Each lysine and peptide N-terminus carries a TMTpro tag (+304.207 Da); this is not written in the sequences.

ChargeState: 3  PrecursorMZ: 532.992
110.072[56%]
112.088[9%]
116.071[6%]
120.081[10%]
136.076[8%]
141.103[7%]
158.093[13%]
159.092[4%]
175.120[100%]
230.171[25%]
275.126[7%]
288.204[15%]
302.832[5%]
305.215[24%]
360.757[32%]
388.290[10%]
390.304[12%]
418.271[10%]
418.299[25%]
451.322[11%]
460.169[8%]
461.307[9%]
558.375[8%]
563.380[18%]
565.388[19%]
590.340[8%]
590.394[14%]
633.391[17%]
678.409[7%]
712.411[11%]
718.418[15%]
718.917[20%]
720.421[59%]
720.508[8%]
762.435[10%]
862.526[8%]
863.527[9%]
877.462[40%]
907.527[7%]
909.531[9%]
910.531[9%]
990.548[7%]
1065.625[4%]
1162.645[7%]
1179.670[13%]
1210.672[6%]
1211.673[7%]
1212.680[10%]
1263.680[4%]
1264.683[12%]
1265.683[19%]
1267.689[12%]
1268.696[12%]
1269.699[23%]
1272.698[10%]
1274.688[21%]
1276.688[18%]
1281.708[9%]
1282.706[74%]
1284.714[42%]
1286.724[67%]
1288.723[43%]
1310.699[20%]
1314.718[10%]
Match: LNTEDIKR
Est. probability: 0.99
Chemical formula: C57[13C]14H123N15[15N]4O21
Calculated monoisotopic mass: 1595.9492 Da
Matched intensity: 31%
Taxon: Mus musculus
Precursor neutral mass: 1595.954 Da
Residues the ladder does not order: none
Marked peaks: 112.088 is Imm-R-NH3; 158.093 is y1-NH3; 175.120 is y1; 305.215 is intact tag; 360.757 is y3 2+; 390.304 is a1; 418.271 is y4 2+; 418.299 is b1; 460.169 is internal NTED; 590.340 is y7 2+; 590.394 is y2-NH3; 633.391 is b3; 720.508 is y3; 762.435 is b4; 877.462 is b5; 990.548 is b6; 1065.625 is y6; 1162.645 is y7-NH3; 1179.670 is y7

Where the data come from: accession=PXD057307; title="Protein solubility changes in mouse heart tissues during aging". Taxonomy: Mus musculus. Experimental condition: material: heart tissue; fraction: 40. The proteins were cleaved with trypsin. Instrument: Q Exactive HF (fragmentation by HCD).